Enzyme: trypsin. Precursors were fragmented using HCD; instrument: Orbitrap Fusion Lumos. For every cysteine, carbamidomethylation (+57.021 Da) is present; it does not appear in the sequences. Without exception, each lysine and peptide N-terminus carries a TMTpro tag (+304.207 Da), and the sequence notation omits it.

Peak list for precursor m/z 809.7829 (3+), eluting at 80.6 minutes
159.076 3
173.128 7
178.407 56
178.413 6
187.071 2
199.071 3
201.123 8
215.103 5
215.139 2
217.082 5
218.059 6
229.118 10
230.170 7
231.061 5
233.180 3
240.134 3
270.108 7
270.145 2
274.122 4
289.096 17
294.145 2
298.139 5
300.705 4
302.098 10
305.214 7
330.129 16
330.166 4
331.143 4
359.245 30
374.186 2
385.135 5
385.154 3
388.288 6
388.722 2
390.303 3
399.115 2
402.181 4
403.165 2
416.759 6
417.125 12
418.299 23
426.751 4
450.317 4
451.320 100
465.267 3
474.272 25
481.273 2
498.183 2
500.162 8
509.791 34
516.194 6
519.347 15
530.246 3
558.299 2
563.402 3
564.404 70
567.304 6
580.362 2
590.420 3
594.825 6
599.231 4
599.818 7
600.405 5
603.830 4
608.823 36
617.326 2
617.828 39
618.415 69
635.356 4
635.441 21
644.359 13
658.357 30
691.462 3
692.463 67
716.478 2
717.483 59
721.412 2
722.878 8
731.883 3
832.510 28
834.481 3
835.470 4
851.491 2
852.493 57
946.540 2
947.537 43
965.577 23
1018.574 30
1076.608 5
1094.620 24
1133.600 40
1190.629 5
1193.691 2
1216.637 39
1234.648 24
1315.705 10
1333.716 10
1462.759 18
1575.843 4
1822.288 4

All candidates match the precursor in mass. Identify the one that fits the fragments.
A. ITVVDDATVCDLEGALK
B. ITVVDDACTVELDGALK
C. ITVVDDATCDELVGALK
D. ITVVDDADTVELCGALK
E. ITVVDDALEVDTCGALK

Candidate D, ITVVDDADTVELCGALK. The b and y ions that match come to 11 for A, 11 for B, 11 for C, 21 for D and 14 for E.

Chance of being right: 99%
Peak assignments:
451.32,y1
564.40,y2
635.44,y3
692.46,y4
852.49,y5
426.75,y5++
965.58,y6
1094.62,y7
1193.69,y8
418.30,b1
519.35,b2
618.42,b3
717.48,b4
832.51,b5
947.54,b6
1018.57,b7
1133.60,b8
1234.65,b9
1333.72,b10
1462.76,b11
1575.84,b12
835.47,y5-NH3
1076.61,y7-H2O
600.41,b3-H2O
1216.64,b9-H2O
1315.71,b10-H2O
390.30,a1
590.42,a3
159.08,int DA-CO
173.13,int TV-CO
187.07,int DA
199.07,int DT-H2O
201.12,int TV
215.10,int VD
217.08,int DT
218.06,int CG
229.12,int VE
231.06,int DD
274.12,int LC
289.10,int CGA
302.10,int DDA
330.13,int VDD
330.17,int TVE
331.14,int LCG
385.15,int ELC-H2O
402.18,int LCGA
403.17,int ELC
417.13,int DDAD
305.21,whole tag